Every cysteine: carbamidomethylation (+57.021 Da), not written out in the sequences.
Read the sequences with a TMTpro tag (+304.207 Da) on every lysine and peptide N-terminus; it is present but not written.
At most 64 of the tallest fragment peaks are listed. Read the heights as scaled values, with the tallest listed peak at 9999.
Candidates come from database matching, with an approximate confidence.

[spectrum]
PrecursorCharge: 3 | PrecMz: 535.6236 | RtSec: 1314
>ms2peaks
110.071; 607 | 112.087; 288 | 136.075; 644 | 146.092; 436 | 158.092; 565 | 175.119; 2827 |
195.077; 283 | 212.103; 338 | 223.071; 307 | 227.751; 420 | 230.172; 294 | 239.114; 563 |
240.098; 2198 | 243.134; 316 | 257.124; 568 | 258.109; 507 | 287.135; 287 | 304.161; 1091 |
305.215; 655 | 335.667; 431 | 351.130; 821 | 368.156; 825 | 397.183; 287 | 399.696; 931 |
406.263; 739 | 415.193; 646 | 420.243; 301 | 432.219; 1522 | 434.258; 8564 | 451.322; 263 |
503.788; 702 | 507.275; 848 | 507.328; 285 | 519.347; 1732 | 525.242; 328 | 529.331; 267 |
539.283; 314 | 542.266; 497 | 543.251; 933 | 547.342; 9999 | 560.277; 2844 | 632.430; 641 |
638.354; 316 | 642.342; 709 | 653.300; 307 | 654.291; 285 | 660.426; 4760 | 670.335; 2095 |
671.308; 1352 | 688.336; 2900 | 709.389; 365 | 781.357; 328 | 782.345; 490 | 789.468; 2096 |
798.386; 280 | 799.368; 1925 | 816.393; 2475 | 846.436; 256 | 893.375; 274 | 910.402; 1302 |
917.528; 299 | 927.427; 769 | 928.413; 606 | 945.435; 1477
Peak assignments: R-NH3 immonium at 112.087, y1-NH3 at 158.092, y1 at 175.119, int. EQ-H2O at 240.098, int. LE at 243.134, int. QQ at 257.124, int. EQ at 258.109, y2-NH3 at 287.135, y2 at 304.161, tag ion at 305.215, y5-H2O++ at 335.667, y6-H2O++ at 399.696, a1 at 406.263, y3-NH3 at 415.193, y3 at 432.219, b1 at 434.258, a2 at 519.347, b2-H2O at 529.331, y4-H2O at 542.266, y4-NH3 at 543.251, b2 at 547.342, y4 at 560.277, a3 at 632.430, b3 at 660.426, y5-H2O at 670.335, y5-NH3 at 671.308, y5 at 688.336, b4 at 789.468, y6-H2O at 798.386, y6-NH3 at 799.368, y6 at 816.393, b5 at 917.528, y7-H2O at 927.427, y7-NH3 at 928.413, y7 at 945.435
Peptide call: EILEQQQQER
Chance of being right: 99%
Also possible: -
PTMs: only the fixed ones
Theoretical neutral mass: 1603.8490 Da
Precursor mass error: -0.0 ppm
Matched intensity: 82%
Cleavages seen: 9 of 9
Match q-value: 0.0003
Measured neutral mass: 1603.849 Da
Order not shown by the fragments: none

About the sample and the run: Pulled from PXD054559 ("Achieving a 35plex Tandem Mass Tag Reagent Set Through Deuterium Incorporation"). Organism of origin: Homo sapiens. Conditions of this sample: material: cells. Proteolysis was carried out with trypsin. Fragmentation used: HCD.